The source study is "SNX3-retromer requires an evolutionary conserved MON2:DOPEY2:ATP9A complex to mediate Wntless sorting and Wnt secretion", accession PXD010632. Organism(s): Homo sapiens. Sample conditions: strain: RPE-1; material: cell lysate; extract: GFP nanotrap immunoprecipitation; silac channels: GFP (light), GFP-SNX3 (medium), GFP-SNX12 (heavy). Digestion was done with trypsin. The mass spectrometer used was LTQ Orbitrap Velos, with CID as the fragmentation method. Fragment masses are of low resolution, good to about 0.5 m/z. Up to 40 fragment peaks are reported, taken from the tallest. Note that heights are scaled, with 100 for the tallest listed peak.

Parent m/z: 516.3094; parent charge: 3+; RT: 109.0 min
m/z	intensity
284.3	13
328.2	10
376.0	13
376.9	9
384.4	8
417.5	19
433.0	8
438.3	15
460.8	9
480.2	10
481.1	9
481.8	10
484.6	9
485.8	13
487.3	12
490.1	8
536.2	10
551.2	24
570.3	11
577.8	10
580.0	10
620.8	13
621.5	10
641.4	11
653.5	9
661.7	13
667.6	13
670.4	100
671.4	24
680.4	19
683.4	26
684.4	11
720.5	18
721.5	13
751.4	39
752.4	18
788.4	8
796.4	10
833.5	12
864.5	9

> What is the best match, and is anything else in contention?
1. AK(+8.01)VNDFLAEIFK(+8.01)K(+8.01) (0.99)

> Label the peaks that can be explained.
- 433.0: y7 2+
- 438.3: y3
- 536.2: b5
- 551.2: y4
- 620.8: y10 2+
- 670.4: y11 2+
- 680.4: y5
- 683.4: b6
- 684.4: b6 isotope
- 751.4: y6
- 752.4: y6 isotope
- 796.4: b7
- 864.5: y7